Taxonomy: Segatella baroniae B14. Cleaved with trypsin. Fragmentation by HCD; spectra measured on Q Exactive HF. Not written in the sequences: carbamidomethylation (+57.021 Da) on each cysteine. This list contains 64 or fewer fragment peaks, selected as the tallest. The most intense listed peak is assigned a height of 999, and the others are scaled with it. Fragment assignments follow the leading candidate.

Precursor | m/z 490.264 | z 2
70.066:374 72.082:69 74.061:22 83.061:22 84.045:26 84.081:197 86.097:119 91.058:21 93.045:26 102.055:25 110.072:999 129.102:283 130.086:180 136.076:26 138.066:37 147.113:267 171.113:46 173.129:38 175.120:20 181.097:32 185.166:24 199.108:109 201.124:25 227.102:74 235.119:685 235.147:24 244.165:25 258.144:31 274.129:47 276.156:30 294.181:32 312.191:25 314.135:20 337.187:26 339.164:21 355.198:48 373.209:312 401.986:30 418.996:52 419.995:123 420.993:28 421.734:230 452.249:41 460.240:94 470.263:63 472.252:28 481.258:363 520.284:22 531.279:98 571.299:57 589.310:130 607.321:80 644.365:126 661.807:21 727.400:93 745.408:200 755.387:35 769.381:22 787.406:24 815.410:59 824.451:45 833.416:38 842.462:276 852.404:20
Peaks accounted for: {"P immonium": 70.066, "T immonium": 74.061, "E-H2O immonium": 84.045, "K-NH3 immonium": 84.081, "L/I immonium": 86.097, "E immonium": 102.055, "H immonium": 110.072, "y1-H2O+": 129.102, "y1-NH3+": 130.086, "y1+": 147.113, "int. PT-CO": 171.113, "int. PT-H2O": 181.097, "int. PT": 199.108, "int. PE": 227.102, "b2+": 235.119, "y2-H2O+": 258.144, "y2+": 276.156, "int. PTI-H2O": 294.181, "int. PTI": 312.191, "int. SPE": 314.135, "y3-H2O+": 355.198, "y3+": 373.209, "y8++": 421.734, "y4+": 460.240, "int. PTIAS": 470.263, "p-H2O++": 481.258, "b5+": 520.284, "y5+": 531.279, "b6-H2O+": 589.310, "b6+": 607.321, "y6+": 644.365, "y7-H2O+": 727.400, "y7+": 745.408, "b8-H2O+": 815.410, "y8-H2O+": 824.451, "b8+": 833.416, "y8+": 842.462}
Assignment: HPTIASPEK (0.99)
Mods: none; Calculated monoisotopic mass: 978.5134 Da; Share of listed intensity explained: 86%; Source protein: Carboxy-processing protease (PBR_0012, D8DXI2); Residues: 423-431; Residues the ladder does not order: none